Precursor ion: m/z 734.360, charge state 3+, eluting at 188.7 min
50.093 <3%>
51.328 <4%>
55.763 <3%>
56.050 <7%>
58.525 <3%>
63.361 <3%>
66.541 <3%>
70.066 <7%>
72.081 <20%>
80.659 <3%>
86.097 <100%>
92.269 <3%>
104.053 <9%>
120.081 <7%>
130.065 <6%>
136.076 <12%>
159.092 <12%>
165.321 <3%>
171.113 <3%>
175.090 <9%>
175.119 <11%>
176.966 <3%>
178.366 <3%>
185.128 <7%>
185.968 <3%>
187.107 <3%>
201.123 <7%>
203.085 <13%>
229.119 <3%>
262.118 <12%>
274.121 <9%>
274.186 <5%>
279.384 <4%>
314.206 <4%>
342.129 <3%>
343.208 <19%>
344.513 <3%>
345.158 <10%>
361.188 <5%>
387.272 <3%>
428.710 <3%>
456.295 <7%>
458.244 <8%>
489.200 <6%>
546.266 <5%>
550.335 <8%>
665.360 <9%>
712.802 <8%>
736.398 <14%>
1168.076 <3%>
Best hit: MAAALTMDM[+15.9949]LATDIADYLVR - 0.60 or MAAALTM[+15.9949]DMLATDIADYLVR - 0.40
Source protein: Argininosuccinate lyase (CNAG_02825, J9VHI3)
Position in protein: 365-384
Species: Cryptococcus neoformans
Neutral mass: 2200.058 Da
Matched peaks for the first candidate: 86.097: imm L/I, 72.081: imm V, 736.398: y6, 203.085: b2, 136.076: imm Y, 175.119: y1, 345.158: b4, 104.053: imm M, 274.121: b3, 175.090: a2, 665.360: y5, 458.244: b5, 550.335: y4, 201.123: internal DI-CO, 185.128: internal AL, 274.186: y2, 387.272: y3, 229.119: internal DI

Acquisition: The biological material was derived from Cryptococcus neoformans VNI. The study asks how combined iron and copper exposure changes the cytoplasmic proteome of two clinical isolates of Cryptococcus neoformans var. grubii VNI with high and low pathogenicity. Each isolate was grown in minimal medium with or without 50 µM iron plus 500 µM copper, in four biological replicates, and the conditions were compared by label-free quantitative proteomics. The sample: strain: clinical isolate 2807 (VNI); material: cytoplasmic protein extract of yeast cells; medium: minimal medium. Cleavage enzyme: trypsin. Data acquired on Q Exactive HF.